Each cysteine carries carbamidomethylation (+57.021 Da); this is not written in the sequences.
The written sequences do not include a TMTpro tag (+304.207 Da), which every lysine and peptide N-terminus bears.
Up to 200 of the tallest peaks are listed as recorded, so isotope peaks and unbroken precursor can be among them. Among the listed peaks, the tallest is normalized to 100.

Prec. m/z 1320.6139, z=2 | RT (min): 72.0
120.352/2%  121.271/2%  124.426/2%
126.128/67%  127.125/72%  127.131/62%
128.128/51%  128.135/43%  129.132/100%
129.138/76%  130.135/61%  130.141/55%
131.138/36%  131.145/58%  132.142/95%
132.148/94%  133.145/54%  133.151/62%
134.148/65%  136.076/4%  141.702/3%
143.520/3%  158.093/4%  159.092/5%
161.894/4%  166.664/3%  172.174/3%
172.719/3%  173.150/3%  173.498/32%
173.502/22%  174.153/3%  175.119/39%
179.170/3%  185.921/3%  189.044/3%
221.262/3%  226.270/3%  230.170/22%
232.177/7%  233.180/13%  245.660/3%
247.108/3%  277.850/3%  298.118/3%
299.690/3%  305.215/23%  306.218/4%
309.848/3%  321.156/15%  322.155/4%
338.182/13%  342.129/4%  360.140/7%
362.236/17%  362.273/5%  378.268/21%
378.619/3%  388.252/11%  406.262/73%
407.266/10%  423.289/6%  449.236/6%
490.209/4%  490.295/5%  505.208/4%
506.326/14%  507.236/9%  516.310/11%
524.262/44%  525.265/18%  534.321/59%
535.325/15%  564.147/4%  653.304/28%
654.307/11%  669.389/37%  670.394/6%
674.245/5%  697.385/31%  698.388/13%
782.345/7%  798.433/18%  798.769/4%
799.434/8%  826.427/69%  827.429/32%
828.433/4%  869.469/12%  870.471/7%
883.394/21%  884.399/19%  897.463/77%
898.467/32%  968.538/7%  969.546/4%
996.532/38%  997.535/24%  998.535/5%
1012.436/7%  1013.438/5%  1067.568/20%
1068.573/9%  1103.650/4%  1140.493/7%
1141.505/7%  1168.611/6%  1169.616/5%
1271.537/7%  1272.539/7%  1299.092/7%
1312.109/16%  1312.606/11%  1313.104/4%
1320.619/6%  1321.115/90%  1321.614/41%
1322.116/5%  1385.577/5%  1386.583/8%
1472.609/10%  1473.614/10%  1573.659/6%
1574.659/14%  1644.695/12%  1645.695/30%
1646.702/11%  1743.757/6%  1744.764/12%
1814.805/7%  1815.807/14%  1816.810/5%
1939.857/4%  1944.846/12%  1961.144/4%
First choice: TQYEAVATSNMQETEEWYR, probability 99%
Elemental formula: C108[13C]7H171N27[15N]2O40S
Theoretical neutral mass: 2639.2134 Da
Error: -0.1 ppm
Intensity explained: 82%
Backbone bonds with an ion: 18 of 18
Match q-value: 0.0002
From protein: Glial fibrillary acidic protein (Gfap, P47819)
Location: 238-256
Measured neutral mass: 2639.213 Da
Explained peaks:
y_1	175.119
y_2	338.182
y_3	524.262
y_4	653.304
y_5	782.345
y_6	883.394
y_7	1012.436
y_8	1140.493
y_9	1271.537
y_10	1385.577
y_11	1472.609
y_12	1573.659
y_13	1644.695
y_14	1743.757
y_15	1814.805
b_1	406.262
b_2	534.321
b_3	697.385
b_4	826.427
b_5	897.463
b_6	996.532
b_7	1067.568
b_8	1168.611
y_1-17	158.093
y_2-17	321.156
y_3-17	507.236
b_2-18	516.310
a_1	378.268
a_2	506.326
a_3	669.389
a_4	798.433
a_5	869.469
a_6	968.538
precursor-17(2+)	1312.109
precursor(2+)	1320.619
internal-ETE-18	342.129
internal-ETE	360.140
imm Y	136.076
imm W	159.092
cleaved tag	305.215
reporter	126.128
reporter	127.125
reporter	127.131
reporter	128.128
reporter	128.135
reporter	129.132
reporter	129.138
reporter	130.135
reporter	130.141
reporter	131.138
reporter	131.145
reporter	132.142
reporter	132.148
reporter	133.145
reporter	133.151
reporter	134.148
cleaved tag isotope	306.218
b_1 isotope	407.266
y_3 isotope	525.265
b_2 isotope	535.325
y_4 isotope	654.307
a_3 isotope	670.394
b_3 isotope	698.388
a_4 isotope	799.434
b_4 isotope	827.429
b_4 2nd isotope	828.433
a_5 isotope	870.471
y_6 isotope	884.399
b_5 isotope	898.467
a_6 isotope	969.546
b_6 isotope	997.535
b_6 2nd isotope	998.535
y_7 isotope	1013.438
b_7 isotope	1068.573
y_8 isotope	1141.505
b_8 isotope	1169.616
y_9 isotope	1272.539
precursor-17(2+) isotope	1312.606
precursor-17(2+) 2nd isotope	1313.104
y_10 isotope	1386.583
y_11 isotope	1473.614
y_14 isotope	1744.764
y_15 isotope	1815.807
y_15 2nd isotope	1816.810

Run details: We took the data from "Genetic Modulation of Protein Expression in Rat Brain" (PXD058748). Sample source (organism): Rattus norvegicus. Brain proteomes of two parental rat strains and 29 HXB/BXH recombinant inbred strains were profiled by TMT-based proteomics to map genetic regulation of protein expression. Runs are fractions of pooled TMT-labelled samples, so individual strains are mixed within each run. The sample: material: whole brain. Enzyme used for proteolysis: trypsin. For these measurements the instrument was Orbitrap Fusion and fragmentation was done by HCD.